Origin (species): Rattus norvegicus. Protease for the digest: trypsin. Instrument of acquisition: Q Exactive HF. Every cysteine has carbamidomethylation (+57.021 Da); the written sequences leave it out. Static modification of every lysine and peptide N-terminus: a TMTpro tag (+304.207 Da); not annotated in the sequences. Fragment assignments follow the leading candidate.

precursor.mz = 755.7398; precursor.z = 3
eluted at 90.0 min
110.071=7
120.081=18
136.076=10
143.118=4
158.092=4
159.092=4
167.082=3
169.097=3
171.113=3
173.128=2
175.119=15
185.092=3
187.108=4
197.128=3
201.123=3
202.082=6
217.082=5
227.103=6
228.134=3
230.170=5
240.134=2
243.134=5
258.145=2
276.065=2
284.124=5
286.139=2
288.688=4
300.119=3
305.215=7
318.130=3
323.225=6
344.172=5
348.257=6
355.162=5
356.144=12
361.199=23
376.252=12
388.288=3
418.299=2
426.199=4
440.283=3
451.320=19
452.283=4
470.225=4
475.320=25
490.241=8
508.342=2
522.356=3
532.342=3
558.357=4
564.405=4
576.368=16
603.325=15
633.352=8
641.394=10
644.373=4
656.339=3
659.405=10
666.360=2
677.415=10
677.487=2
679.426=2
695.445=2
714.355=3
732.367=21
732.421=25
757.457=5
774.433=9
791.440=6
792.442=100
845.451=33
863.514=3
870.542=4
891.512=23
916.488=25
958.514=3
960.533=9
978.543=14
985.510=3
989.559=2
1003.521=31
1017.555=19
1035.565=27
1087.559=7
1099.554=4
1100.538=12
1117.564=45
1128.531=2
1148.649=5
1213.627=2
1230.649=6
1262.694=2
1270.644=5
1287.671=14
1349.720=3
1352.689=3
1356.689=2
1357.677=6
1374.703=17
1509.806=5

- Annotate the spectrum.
  175.119 -> y1 +R | 361.199 -> y2 +W | 490.241 -> y3 +E | 603.325 -> y4 +L | 732.367 -> y5 +E | 845.451 -> y6 +L | 916.488 -> y7 +A | 1003.521 -> y8 +S | 1117.564 -> y9 +N | 1230.649 -> y10 +L | 1287.671 -> y11 +G | 1374.703 -> y12 +S | 376.252 -> b1 +A | 475.320 -> b2 +V | 576.368 -> b3 +T | 677.415 -> b4 +T | 792.442 -> b5 +D | 891.512 -> b6 +V | 978.543 -> b7 +S | 1035.565 -> b8 +G | 1148.649 -> b9 +L | 1262.694 -> b10 +N | 1349.720 -> b11 +S | 158.092 -> y1-NH3 | 344.172 -> y2-NH3 | 714.355 -> y5-H2O | 985.510 -> y8-H2O | 1099.554 -> y9-H2O | 1100.538 -> y9-NH3 | 1213.627 -> y10-NH3 | 1270.644 -> y11-NH3 | 1356.689 -> y12-H2O | 1357.677 -> y12-NH3 | 558.357 -> b3-H2O | 659.405 -> b4-H2O | 774.433 -> b5-H2O | 960.533 -> b7-H2O | 1017.555 -> b8-H2O | 348.257 -> a1 | 863.514 -> a6 | 143.118 -> GL-CO internal | 169.097 -> VS-H2O internal | 171.113 -> GL internal | 173.128 -> VT-CO internal | 187.108 -> VS internal | 201.123 -> VT internal | 202.082 -> NS internal | 217.082 -> TD internal | 228.134 -> LN internal | 240.134 -> SGL-H2O internal | 243.134 -> LE internal | 258.145 -> SGL internal | 300.119 -> TTD-H2O internal | 318.130 -> TTD internal | 159.092 -> Imm-W | 305.215 -> whole tag

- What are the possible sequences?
  AVTTDVSGLNSALELEWR
How sure: 99%

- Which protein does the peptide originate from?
  Uncharacterized protein RGD1310509_predicted (Ccp110, A6I8I5), residues 696 to 713.

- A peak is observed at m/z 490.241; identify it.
  That peak, m/z 490.241, is y3: the last 3 residues (EWR), charge 1+.

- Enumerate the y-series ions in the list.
  y1, y2, y3, y4, y5, y6, y7, y8, y9, y10, y11 and y12.